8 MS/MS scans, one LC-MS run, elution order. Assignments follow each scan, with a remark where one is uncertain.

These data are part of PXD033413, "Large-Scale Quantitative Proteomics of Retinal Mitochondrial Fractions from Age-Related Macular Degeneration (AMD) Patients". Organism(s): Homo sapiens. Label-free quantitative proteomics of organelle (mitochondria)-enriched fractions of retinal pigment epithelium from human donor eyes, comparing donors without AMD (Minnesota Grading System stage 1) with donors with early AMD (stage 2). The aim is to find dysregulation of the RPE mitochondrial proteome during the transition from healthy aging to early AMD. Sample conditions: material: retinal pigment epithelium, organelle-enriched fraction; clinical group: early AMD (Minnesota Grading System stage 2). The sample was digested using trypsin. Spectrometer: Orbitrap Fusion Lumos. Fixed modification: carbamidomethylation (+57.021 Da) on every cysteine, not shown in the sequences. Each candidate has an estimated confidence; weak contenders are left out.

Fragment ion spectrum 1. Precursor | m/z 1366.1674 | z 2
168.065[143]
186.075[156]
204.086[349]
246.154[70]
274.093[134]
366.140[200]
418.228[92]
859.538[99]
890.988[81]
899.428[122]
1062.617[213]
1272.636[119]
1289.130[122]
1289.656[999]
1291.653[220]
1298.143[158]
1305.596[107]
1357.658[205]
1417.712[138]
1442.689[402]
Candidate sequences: {"HHSDGSVSLSGHLQPPPVTTEQHGAR": "60%"}
Annotated peaks: 246.154 (y2), 899.428 (y8), 1272.636 (y12-NH3), 1289.130 (y25-NH3^2+), 1289.656 (y12), 1357.658 (prec-NH3^2+), 1417.712 (y13)

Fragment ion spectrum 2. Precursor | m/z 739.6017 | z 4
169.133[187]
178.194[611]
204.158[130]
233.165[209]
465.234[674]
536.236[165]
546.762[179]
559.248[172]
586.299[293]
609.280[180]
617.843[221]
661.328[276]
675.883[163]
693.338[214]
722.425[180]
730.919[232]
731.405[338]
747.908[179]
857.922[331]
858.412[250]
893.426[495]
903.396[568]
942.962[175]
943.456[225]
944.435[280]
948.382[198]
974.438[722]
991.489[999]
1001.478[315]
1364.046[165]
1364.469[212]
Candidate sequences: {"AGDRPYQDAPVATNNPDREVQAETQGR": "90%"}
Species: Homo sapiens
Annotated peaks: 661.328 (y6), 693.338 (y12^2+), 857.922 (y15^2+), 893.426 (y16^2+), 903.396 (b8), 942.962 (y17^2+), 943.456 (y17^2+ isotope), 974.438 (b9), 991.489 (y18^2+)

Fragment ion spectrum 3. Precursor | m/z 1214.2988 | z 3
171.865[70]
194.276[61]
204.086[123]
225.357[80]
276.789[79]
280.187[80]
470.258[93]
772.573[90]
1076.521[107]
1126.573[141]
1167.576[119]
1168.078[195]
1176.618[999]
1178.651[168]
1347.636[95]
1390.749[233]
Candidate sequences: {"SSVLTLTPKPQDHGTSLTCQVTLPGTGVTTTSTVR": "60%"}
Annotated peaks: 470.258 (b5-H2O), 1076.521 (b20^2+), 1167.576 (b22-H2O^2+), 1168.078 (b22-NH3^2+), 1176.618 (y12), 1390.749 (y14)

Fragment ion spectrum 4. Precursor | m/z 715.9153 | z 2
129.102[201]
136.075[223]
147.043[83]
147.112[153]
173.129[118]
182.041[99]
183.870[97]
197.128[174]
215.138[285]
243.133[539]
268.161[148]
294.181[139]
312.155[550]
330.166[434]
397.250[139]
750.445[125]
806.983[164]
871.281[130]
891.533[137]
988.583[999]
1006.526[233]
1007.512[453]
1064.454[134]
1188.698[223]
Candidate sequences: {"LESLPVAVFSLQK": "90%"}
Species: Homo sapiens
Annotated peaks: 129.102 (y1-H2O), 147.112 (y1), 197.128 (internal PV), 215.138 (a2), 243.133 (b2), 312.155 (b3-H2O), 330.166 (b3), 891.533 (y8), 988.583 (y9), 1188.698 (y11)

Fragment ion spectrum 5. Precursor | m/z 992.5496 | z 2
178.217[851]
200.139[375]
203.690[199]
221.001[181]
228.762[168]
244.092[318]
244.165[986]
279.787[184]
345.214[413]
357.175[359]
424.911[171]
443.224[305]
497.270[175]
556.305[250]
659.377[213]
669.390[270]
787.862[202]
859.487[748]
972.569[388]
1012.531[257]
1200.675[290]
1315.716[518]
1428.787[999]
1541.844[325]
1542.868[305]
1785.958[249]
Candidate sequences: {"AKNEILDEVISLSQVTPK": "99%"}
Species: Homo sapiens
Annotated peaks: 200.139 (b2), 244.092 (internal NE), 244.165 (y2), 345.214 (y3), 357.175 (internal NEI), 443.224 (b4), 556.305 (b5), 659.377 (y6), 669.390 (b6), 859.487 (y8), 972.569 (y9), 1012.531 (b9), 1200.675 (y11), 1315.716 (y12), 1428.787 (y13)

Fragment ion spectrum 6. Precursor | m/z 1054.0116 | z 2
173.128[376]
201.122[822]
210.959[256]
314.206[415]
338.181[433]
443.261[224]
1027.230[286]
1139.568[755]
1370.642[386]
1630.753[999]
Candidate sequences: {"TVLYPYCAPYALELDYR": "90%"}
Species: Homo sapiens
Annotated peaks: 173.128 (a2), 201.122 (b2), 314.206 (b3), 338.181 (y2), 1139.568 (y9), 1370.642 (y11), 1630.753 (y13)

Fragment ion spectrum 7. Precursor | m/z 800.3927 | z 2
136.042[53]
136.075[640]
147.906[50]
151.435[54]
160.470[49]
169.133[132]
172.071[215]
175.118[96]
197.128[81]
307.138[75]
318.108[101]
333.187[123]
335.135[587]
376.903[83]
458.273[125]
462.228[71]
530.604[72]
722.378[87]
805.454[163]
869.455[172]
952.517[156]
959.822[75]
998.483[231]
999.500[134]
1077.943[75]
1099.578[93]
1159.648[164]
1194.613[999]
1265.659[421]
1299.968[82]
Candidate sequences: {"NGYAPVEFFLEGTR": "99%"}
Species: Homo sapiens
Annotated peaks: 136.075 (Imm-Y), 169.133 (internal PV-CO), 172.071 (b2), 175.118 (y1), 197.128 (internal PV), 307.138 (a3), 318.108 (b3-NH3), 333.187 (y3), 335.135 (b3), 462.228 (y4), 722.378 (y6), 869.455 (y7), 998.483 (y8), 1194.613 (y10), 1265.659 (y11)

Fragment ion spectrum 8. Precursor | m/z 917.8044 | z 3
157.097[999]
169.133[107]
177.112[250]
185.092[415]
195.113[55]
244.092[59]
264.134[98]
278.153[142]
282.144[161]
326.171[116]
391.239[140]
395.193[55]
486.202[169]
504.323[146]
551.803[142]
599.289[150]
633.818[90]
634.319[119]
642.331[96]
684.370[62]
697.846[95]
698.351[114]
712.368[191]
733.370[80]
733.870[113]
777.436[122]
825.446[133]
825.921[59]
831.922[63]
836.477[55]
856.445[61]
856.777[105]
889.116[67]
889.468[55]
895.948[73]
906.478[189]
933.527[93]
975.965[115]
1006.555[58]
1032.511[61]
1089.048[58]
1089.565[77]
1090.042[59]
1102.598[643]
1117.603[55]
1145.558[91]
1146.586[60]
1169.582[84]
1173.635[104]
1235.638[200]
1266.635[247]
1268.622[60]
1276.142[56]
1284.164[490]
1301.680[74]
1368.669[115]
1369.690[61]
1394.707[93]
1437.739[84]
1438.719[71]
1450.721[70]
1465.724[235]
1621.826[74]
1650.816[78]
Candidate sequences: {"SPPPLCRPLVSMDQAPVECILLMK": "90%"}
Species: Homo sapiens
Annotated peaks: 157.097 (a2), 185.092 (b2), 195.113 (internal PP), 244.092 (internal DQ), 264.134 (b3-H2O), 278.153 (y2), 282.144 (b3), 326.171 (internal PVE), 391.239 (y3), 486.202 (internal PVEC), 504.323 (y4), 551.803 (y9^2+), 599.289 (internal PVECI), 712.368 (internal PVECIL), 777.436 (y6), 856.445 (y22^3+), 856.777 (y22^3+ isotope), 906.478 (y7), 1102.598 (y9), 1173.635 (y10), 1235.638 (y21^2+), 1284.164 (y22^2+), 1450.721 (b13)